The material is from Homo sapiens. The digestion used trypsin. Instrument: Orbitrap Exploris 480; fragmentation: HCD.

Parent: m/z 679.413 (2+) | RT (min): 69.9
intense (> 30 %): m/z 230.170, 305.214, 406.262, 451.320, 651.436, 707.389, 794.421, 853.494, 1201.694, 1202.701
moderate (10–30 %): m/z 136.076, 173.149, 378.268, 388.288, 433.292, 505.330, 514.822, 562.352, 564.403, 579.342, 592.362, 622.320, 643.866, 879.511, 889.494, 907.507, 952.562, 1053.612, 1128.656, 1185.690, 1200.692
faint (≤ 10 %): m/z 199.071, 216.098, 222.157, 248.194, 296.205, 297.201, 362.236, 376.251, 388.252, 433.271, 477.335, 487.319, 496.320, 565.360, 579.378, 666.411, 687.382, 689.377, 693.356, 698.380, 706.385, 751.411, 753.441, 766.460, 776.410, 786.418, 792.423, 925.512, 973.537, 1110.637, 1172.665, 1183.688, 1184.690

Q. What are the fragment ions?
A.
305.214  tag ion
378.268  a1
406.262  b1
451.320  y1
477.335  a2
487.319  b2-H2O
505.330  b2
564.403  y2
592.362  b3
651.436  y3
689.377  b4-H2O
707.389  b4
766.460  y4
776.410  b5-H2O
794.421  b5
853.494  y5
879.511  a6
889.494  b6-H2O
907.507  b6
952.562  y6

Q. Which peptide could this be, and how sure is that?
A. [TMTpro]-TVSDSIK[TMTpro]
Probability correct: 0.99
Not ruled out: none close

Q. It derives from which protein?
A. Talin-1 (TLN1, Q9Y490), residues 1639 to 1645 (shared; other genes: 1).

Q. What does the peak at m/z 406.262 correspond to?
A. It is b1 at m/z 406.262: the first residue (T), charge 1+.